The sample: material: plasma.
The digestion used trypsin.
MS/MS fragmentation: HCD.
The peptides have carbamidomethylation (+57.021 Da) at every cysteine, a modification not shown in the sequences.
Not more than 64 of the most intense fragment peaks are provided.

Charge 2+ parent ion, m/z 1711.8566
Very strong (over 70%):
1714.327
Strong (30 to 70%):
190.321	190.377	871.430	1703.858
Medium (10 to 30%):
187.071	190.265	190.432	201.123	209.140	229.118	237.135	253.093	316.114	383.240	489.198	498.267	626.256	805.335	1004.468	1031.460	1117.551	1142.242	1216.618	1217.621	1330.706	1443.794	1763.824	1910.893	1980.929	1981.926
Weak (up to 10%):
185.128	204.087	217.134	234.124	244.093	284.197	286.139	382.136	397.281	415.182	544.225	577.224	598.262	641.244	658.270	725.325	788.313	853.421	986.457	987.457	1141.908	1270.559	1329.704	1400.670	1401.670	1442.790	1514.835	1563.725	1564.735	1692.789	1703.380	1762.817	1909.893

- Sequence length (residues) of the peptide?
  A total of 29 residues.

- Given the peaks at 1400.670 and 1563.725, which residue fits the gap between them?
  The separation is 163.055, consistent with tyrosine (Y) at residue mass 163.063.

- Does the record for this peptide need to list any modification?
  No modifications to list.

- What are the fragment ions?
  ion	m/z
y3 +HVK	383.240
y4 +D	498.267
y7 +PFE	871.430
y8 +C	1031.460
y11 +LQQ	1400.670
y12 +Y	1563.725
y14 +AQ	1762.817
y15 +F	1909.893
y16 +A	1980.929
b2 +DL	229.118
b3 +G	286.139
b4 +E	415.182
b5 +E	544.225
b6 +N	658.270
b7 +F	805.335
b9 +KA	1004.468
b10 +L	1117.551
b11 +V	1216.618
b12 +L	1329.704
b13 +I	1442.790
y7-18	853.421
y10-17	1270.559
b6-17	641.244
b7-17	788.313
b9-18	986.457
a2	201.123
internal-ALV	284.197
internal-GEE	316.114
internal-EDH	382.136
internal-ALVL	397.281
internal-PFED	489.198
internal-PFEDH	626.256
internal-PFEDHV	725.325
b9-18 iso1	987.457
b11 iso1	1217.621
b12 iso1	1330.706
y11 iso1	1401.670
b13 iso1	1443.794
y12 iso1	1564.735
y14 iso1	1763.824
y15 iso1	1910.893

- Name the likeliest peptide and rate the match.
  DLGEENFKALVLIAFAQYLQQCPFEDHVK [near certain]

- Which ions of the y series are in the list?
  y3, y4, y7, y8, y11, y12, y14, y15 and y16.